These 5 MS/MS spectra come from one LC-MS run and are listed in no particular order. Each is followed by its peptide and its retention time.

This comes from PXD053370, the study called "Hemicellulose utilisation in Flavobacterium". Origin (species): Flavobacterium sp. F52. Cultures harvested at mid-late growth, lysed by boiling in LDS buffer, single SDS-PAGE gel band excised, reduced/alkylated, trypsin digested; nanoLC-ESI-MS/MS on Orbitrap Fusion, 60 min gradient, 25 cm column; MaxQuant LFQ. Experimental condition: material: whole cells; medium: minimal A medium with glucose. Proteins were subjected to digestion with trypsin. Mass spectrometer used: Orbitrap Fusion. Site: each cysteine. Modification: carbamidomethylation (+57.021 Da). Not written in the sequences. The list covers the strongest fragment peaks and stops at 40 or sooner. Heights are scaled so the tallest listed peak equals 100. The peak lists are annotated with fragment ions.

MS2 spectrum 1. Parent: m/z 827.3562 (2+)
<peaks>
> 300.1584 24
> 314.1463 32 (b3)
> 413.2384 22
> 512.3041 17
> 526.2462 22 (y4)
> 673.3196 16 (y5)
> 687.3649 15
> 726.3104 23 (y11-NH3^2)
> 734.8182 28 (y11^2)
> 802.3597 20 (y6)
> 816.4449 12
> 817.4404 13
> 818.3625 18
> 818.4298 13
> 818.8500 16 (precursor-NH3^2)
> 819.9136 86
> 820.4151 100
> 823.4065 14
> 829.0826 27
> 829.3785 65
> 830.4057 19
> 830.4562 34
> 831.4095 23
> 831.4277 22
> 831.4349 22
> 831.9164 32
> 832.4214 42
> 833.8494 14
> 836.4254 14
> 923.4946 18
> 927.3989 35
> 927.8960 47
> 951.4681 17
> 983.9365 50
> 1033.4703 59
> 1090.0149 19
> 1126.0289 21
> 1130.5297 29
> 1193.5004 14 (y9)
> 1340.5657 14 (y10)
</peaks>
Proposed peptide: NAQFDEFEFSYEK
Probability correct: 99%
Recorded at 37.1 min

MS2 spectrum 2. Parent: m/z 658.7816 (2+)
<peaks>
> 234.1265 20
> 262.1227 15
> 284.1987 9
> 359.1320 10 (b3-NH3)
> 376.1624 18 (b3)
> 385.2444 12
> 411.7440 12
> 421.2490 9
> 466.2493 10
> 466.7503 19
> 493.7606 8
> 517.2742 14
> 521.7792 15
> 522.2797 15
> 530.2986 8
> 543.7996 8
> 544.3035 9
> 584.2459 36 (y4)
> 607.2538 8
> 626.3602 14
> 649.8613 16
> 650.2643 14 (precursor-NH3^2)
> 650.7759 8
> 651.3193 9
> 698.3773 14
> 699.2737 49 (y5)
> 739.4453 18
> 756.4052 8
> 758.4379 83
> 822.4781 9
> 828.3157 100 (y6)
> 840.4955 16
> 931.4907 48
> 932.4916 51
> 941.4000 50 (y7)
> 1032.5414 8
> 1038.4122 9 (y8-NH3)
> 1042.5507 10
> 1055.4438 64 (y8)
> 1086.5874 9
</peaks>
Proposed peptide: NFNIEDYMDR
Probability correct: 99%
Recorded at 37.7 min

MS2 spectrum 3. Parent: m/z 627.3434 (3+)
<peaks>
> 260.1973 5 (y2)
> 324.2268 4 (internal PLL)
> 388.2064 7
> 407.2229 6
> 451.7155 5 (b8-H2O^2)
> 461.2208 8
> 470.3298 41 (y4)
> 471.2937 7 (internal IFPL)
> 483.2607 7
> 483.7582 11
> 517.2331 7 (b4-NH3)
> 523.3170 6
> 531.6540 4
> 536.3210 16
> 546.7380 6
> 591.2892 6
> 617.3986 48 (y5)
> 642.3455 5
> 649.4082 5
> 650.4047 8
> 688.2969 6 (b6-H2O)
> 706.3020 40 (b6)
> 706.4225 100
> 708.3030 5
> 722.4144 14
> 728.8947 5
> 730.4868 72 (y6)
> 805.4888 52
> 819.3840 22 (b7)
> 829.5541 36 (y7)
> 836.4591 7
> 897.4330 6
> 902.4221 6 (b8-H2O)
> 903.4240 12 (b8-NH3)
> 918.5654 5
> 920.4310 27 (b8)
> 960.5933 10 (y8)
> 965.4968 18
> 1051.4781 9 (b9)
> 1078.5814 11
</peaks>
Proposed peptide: KEFEGDITMVIFPLLK
Probability correct: 99%
Recorded at 44.5 min

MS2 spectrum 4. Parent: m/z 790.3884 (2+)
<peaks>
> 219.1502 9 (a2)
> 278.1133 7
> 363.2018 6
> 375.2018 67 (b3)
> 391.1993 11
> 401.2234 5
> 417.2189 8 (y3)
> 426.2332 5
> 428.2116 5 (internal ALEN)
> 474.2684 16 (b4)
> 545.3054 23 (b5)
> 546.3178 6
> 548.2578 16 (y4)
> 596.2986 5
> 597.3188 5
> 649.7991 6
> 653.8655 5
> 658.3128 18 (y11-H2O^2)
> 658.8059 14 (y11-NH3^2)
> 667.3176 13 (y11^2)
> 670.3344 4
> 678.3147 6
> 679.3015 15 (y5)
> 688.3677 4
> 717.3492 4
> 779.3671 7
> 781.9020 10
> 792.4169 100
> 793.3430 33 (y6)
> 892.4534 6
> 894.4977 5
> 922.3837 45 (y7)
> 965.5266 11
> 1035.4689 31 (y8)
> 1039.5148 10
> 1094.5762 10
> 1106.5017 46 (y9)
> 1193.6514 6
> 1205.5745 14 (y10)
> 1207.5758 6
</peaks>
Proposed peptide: FVQVALENMMQNR
Probability correct: 99%
Recorded at 38.8 min

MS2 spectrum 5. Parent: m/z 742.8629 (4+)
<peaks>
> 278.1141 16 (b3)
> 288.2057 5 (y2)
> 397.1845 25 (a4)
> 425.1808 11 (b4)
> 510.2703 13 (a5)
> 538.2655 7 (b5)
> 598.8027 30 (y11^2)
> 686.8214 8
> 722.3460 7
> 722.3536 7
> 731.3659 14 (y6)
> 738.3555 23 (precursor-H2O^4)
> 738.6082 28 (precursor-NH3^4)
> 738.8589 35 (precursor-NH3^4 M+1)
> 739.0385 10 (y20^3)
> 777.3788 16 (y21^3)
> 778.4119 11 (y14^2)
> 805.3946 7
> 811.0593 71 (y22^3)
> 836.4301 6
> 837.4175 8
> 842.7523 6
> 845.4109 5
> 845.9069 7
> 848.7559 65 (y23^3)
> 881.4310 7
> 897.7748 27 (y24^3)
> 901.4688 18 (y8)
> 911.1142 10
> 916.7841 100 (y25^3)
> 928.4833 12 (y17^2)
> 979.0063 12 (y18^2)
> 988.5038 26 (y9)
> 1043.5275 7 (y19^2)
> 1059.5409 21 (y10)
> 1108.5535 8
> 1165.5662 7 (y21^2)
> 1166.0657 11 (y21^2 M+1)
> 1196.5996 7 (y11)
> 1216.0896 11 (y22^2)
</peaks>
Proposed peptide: GYGFITDEETGKDIFVHASGINAEELR
Probability correct: 99%
Recorded at 39.5 min